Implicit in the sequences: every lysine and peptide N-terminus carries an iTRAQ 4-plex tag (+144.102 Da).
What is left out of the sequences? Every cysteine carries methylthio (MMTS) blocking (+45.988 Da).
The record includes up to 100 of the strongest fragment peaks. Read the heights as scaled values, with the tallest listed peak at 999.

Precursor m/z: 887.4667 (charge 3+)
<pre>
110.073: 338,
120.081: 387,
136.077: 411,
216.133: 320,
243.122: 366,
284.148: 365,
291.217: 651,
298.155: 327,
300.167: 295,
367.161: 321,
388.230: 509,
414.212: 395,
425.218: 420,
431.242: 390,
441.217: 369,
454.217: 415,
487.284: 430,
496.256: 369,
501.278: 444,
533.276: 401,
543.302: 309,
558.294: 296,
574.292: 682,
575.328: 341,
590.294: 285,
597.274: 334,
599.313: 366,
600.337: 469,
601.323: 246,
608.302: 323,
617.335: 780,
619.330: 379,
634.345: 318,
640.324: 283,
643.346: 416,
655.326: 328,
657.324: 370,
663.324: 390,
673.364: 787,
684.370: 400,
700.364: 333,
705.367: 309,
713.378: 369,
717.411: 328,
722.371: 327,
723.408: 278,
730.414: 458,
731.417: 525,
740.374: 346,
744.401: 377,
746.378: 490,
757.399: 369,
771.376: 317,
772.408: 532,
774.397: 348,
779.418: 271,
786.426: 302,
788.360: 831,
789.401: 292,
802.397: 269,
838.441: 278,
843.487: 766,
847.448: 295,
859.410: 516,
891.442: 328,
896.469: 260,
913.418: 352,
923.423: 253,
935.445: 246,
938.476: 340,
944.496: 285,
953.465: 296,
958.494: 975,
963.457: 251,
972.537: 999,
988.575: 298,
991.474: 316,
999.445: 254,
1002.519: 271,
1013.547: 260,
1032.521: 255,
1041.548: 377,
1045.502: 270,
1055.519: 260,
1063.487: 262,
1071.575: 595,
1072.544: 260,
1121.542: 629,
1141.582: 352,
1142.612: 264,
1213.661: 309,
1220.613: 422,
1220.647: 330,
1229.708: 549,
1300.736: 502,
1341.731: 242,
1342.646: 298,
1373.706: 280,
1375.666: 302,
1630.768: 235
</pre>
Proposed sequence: LASNSLLECVVGAAAIVADLEGQAR
Est. probability: 0.99
Other contenders: nothing close
Mass error: -0.5 ppm
Bonds covered: 13 of 24
Organism: Acidithiobacillus ferrooxidans
Stretches of unproven order: L1-S5, L7-E8, G12-A13, A18-D19, L20-E21, G22-R25
Matched peaks: 414.212 y4-NH3, 431.242 y4, 617.335 b5, 634.345 y13-NH3^2+, 673.364 y6, 730.414 b6, 771.376 y7-NH3, 859.410 y8, 958.494 y9, 972.537 b8, 1013.547 y20-H2O^2+, 1071.575 y10, 1121.542 b9, 1142.612 y11, 1213.661 y12, 1220.613 b10, 1341.731 y14

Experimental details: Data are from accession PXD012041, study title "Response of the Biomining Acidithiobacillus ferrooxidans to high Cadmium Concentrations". This one is from Acidithiobacillus ferrooxidans ATCC 53993. Sample conditions: strain: ATCC 53993; material: cells; itraq mix: control (114), adapted to 100 mM CdSO4 (115), 60 min shock in 75 mM CdSO4 (116). Proteolytic enzyme: trypsin. MS/MS acquired on TripleTOF 5600.